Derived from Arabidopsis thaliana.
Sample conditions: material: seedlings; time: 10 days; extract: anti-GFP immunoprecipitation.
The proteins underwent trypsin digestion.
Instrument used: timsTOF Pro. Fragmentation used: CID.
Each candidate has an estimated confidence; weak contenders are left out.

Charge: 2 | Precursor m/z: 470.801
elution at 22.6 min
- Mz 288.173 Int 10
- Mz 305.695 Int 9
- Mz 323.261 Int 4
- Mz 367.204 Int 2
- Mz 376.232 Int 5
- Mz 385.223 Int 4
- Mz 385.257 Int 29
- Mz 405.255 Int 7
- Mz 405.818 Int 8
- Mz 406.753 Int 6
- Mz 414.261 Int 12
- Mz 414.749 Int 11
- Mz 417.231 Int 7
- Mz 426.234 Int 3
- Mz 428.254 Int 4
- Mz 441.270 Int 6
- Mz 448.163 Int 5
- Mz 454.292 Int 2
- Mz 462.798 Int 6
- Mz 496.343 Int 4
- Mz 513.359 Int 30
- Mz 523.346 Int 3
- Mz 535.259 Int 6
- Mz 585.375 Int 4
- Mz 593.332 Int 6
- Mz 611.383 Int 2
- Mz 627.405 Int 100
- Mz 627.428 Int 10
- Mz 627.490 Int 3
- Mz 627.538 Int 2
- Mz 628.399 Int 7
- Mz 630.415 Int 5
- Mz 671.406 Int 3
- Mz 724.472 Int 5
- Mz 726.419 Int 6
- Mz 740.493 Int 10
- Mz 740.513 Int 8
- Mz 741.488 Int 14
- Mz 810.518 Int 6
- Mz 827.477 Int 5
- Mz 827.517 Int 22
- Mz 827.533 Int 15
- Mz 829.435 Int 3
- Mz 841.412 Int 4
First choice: LSLNKPLR
Certainty: confident
PTMs: none | Calculated monoisotopic mass: 939.5866 Da | Share of listed intensity explained: 53% | Backbone bonds with an ion: 5 of 7 | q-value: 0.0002 | Precursor neutral mass: 939.587 Da | Residues whose order the peaks leave open: P6-R8
Peak annotations:
mz,ion
385.257,y(3)
513.359,y(4)
627.405,y(5)
740.493,y(6)
827.517,y(7)
414.261,y(7)++
428.254,b(4)
305.695,y(5)-NH3++
405.255,y(7)-H2O++